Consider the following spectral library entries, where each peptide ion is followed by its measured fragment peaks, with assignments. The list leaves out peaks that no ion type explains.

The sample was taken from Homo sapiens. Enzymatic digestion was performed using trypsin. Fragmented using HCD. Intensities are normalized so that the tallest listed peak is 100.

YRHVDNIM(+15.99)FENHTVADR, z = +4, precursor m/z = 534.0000
* 110.072  93 (immonium H)
* 120.081  48 (immonium F)
* 136.076  57 (immonium Y)
* 173.129  15 (int. TV-CO)
* 175.119  96 (y1)
* 201.124  11 (int. TV)
* 244.094  15 (int. EN)
* 303.146  22 (b2-NH3)
* 320.172  33 (b2)
* 336.168  14 (b5++)
* 361.183  44 (y3)
* 393.188  11 (b6++)
* 440.207  12 (b3-NH3)
* 457.232  81 (b3)
* 460.252  69 (y4)
* 556.299  14 (b4)
* 561.299  87 (y5)
* 671.327  50 (b5)
* 698.357  23 (y6)
* 768.349  13 (b6-NH3)
* 785.370  100 (b6)
* 812.402  31 (y7)
* 898.456  16 (b7)
* 941.444  16 (y8)
Confidence: 0.90

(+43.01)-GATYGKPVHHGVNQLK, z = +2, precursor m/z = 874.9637
* 129.103  100 (y1-H2O)
* 136.076  37 (immonium Y)
* 147.113  9 (y1)
* 172.072  28 (b2)
* 186.124  56 (int. GK)
* 243.109  16 (int. NQ)
* 245.125  17 (a3)
* 255.109  81 (b3-H2O)
* 260.197  4 (y2)
* 273.120  70 (b3)
* 322.139  4 (int. TYG)
* 334.187  9 (int. PVH)
* 349.187  19 (int. YGK)
* 371.230  10 (y3-NH3)
* 388.256  5 (y3)
* 408.196  5 (int. HGVN)
* 418.173  38 (b4-H2O)
* 436.185  5 (b4)
* 471.247  9 (int. PVHH)
* 502.300  22 (y4)
* 601.371  8 (y5)
* 627.336  9 (int. PVHHGV)
* 657.372  9 (y12++)
* 658.387  37 (y6)
* 681.342  5 (b13++)
* 736.858  4 (b14-NH3++)
* 745.368  7 (b14++)
* 778.429  5 (y7-NH3)
* 789.427  5 (y14++)
* 789.932  7 (y14++ 13C)
* 795.446  40 (y7)
* 932.504  23 (y8)
* 1111.611  17 (y10-NH3)
* 1128.628  95 (y10)
* 1313.736  15 (y12)
Confidence: 0.99

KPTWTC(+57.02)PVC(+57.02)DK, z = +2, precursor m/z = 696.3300
* 129.103  100 (y1-H2O)
* 130.087  20 (y1-NH3)
* 133.044  8 (immonium C(cam))
* 147.113  72 (y1)
* 159.092  18 (immonium W)
* 171.113  15 (int. PT-CO)
* 199.109  11 (int. PT)
* 209.129  11 (b2-NH3)
* 226.155  92 (b2)
* 260.139  36 (int. TW-CO)
* 262.141  57 (y2)
* 288.135  16 (int. TW)
* 422.170  81 (y3)
* 618.293  83 (y5)
* 774.363  20 (b6)
* 778.323  37 (y6)
* 879.373  59 (y7)
* 970.471  39 (b8)
* 1065.447  46 (y8)
* 1166.503  59 (y9)
* 1263.551  62 (y10)
Confidence: 0.99

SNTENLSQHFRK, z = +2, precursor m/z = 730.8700
* 110.072  8 (immonium H)
* 129.103  39 (y1-H2O)
* 147.114  8 (y1)
* 202.082  75 (b2)
* 216.097  11 (int. NT)
* 285.119  18 (b3-H2O)
* 303.130  35 (b3)
* 303.215  36 (y2)
* 414.162  20 (b4-H2O)
* 450.284  39 (y3)
* 587.346  43 (y4)
* 715.400  44 (y5)
* 722.360  23 (parent-NH3++)
* 785.409  15 (y6-NH3)
* 802.431  100 (y6)
* 915.515  47 (y7)
* 1012.549  19 (y8-NH3)
* 1029.569  74 (y8)
* 1158.607  40 (y9)
Confidence: 0.99

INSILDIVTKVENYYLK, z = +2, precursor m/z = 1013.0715
* 129.103  29 (y1-H2O)
* 130.087  10 (y1-NH3)
* 136.076  23 (immonium Y)
* 147.113  18 (y1)
* 173.130  19 (int. SI-CO)
* 183.114  14 (int. SI-H2O)
* 184.073  11 (int. NS-H2O)
* 199.182  8 (int. IL-CO)
* 201.125  26 (int. SI)
* 202.084  15 (int. NS)
* 211.109  13 (b2-NH3)
* 227.177  7 (int. IL)
* 228.135  42 (b2)
* 229.119  16 (int. LD)
* 230.151  7 (int. TK)
* 242.188  8 (y2-H2O)
* 260.198  23 (y2)
* 287.174  6 (a3)
* 296.198  14 (int. SIL-H2O)
* 297.157  100 (b3-H2O)
* 298.141  12 (b3-NH3)
* 314.210  8 (int. SIL)
* 315.168  81 (b3)
* 342.204  18 (int. ILD)
* 343.164  6 (int. VEN)
* 400.260  8 (a4)
* 410.240  29 (b4-H2O)
* 411.225  34 (b4-NH3)
* 423.262  19 (y3)
* 428.251  17 (b4)
* 429.238  12 (int. SILD)
* 441.181  10 (int. NYY)
* 524.312  16 (b5-NH3)
* 586.323  11 (y4)
* 638.358  10 (b6-H2O)
* 639.344  9 (b6-NH3)
* 656.366  13 (b6)
* 700.368  22 (y5)
* 752.427  9 (b7-NH3)
* 829.415  19 (y6)
* 928.485  30 (y7)
* 1056.575  16 (y8)
* 1157.626  39 (y9)
* 1256.694  33 (y10)
* 1369.799  12 (y11)
* 1484.802  16 (y12)
* 1597.913  7 (y13)
Confidence: 0.98

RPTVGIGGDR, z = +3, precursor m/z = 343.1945
* 175.120  10 (y1)
* 202.598  6 (y4++)
* 254.162  55 (b2)
* 290.147  7 (y2)
* 347.170  14 (y3)
* 404.191  100 (y4)
* 454.278  3 (b4)
* 483.307  3 (a5)
* 493.290  25 (b5-H2O)
* 511.302  49 (b5)
* 517.277  7 (y5)
* 574.303  31 (y6)
* 673.368  3 (y7)
Confidence: 0.99